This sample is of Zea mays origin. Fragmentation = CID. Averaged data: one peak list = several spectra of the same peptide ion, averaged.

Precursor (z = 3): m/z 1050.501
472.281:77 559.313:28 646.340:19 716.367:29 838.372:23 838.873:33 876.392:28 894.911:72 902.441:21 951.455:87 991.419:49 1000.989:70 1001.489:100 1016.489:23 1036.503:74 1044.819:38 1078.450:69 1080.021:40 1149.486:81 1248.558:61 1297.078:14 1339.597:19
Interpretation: KC[+57.0215]SVLQWNPDMSTQLIVASDDDSSPSLR - very likely, 90%
Modifications: carbamidomethylation on C2
Elemental formula: C132H213N37O48S2
Calculated monoisotopic mass: 3148.4805 Da
Matched intensity: 99%
Labelled peaks: y4 at 472.281, y5 at 559.313, y6 at 646.340, y8 at 876.392, y9 at 991.419, y10 at 1078.450, y11 at 1149.486, y12 at 1248.558, b6 at 716.367, b7 at 902.441, b8 at 1016.489, b14++ at 838.372, b15++ at 894.911, b16++ at 951.455, b17++ at 1000.989, b18++ at 1036.503, b19++ at 1080.021, b24++ at 1339.597, p-NH3+++ at 1044.819, b14++ iso1 at 838.873, b17++ iso1 at 1001.489